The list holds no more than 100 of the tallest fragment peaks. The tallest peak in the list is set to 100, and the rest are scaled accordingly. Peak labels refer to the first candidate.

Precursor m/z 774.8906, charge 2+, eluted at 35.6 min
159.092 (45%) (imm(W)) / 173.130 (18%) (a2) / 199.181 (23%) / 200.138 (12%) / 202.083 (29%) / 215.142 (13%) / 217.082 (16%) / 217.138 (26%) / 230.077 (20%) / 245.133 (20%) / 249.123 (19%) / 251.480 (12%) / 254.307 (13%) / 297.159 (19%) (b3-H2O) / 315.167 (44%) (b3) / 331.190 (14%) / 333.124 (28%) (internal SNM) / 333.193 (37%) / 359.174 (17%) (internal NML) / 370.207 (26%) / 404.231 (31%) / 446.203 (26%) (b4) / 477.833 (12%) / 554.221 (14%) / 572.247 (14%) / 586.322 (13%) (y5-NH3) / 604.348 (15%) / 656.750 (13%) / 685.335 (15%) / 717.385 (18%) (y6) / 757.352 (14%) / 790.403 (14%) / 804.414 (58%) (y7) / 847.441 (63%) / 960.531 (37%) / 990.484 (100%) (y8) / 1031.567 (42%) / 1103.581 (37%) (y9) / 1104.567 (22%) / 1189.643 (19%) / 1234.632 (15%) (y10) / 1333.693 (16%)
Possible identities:
#1 ISNMLWSNDDILK (good)
Modifications: none
Theoretical neutral mass: 1547.7654 Da
Error: +0.8 ppm
Matched intensity: 41%
Bond coverage: 5 of 12
Measured neutral mass: 1547.767 Da

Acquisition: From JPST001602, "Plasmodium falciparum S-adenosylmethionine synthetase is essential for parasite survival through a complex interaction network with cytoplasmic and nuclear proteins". Experimental condition: organism: Plasmodium falciparum; strain: NF54; extract: streptavidin pull-down of biotinylated proteins; method: nanoLC-MS/MS Orbitrap Exploris 480 DDA positive mode. Digestion of the proteins employed trypsin. Fragmentation by HCD.